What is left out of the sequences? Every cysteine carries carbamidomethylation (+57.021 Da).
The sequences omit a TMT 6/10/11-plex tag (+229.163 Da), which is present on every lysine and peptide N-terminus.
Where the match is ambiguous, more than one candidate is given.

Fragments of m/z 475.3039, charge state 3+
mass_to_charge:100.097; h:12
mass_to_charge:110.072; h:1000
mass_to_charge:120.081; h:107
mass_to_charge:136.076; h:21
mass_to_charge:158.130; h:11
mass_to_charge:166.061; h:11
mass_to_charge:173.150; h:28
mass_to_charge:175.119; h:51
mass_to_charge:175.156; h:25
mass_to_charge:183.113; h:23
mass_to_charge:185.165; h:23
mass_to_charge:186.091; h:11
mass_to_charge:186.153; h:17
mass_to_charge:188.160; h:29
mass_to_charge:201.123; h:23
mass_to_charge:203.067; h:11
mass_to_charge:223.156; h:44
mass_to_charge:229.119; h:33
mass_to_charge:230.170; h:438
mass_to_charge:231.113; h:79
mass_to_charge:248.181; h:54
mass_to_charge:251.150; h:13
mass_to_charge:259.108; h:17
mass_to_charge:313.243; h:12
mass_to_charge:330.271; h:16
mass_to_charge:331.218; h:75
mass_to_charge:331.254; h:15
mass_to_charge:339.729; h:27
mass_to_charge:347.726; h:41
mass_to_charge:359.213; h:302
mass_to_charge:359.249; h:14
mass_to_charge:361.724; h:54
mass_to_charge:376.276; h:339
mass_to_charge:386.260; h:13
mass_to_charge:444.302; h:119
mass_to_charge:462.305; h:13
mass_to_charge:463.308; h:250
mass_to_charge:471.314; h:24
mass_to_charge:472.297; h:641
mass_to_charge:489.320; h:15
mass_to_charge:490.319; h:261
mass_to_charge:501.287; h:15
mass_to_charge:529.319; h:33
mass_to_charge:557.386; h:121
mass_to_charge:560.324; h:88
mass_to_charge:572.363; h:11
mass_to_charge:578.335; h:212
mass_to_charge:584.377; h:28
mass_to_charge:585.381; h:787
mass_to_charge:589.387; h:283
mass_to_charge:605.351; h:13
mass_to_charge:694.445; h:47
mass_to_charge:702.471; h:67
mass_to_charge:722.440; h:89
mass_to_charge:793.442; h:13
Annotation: 110.072: imm H, 585.381: b3, 472.297: b2, 230.170: whole tag, 376.276: y1, 359.213: b1, 589.387: y3, 490.319: y2, 557.386: a3, 444.302: a2, 722.440: b4, 331.218: a1, 702.471: y4, 361.724: b4 2+, 694.445: a4, 223.156: int LH-CO, 359.249: y1-NH3, 251.150: int LH, 572.363: y3-NH3
What it could be:
#1 ELLHIVNK (prob. 99%)
Theoretical neutral mass: 1422.8964 Da | Precursor mass error: -4.6 ppm | Protein match: S-adenosylmethionine synthase (mat1a, Q7ZW04) | Residues: 339-346 | Species: Danio rerio

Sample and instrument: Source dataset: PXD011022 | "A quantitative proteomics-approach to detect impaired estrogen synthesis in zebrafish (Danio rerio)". The sample is from Danio rerio. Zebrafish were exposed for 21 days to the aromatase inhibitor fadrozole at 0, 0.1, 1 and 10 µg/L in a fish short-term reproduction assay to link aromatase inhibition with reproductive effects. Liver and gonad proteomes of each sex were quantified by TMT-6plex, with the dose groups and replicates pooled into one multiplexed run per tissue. Recorded for this sample: material: testis; time: 21 days exposure. The proteins had been digested by trypsin. Mass spectrometer used: Q Exactive.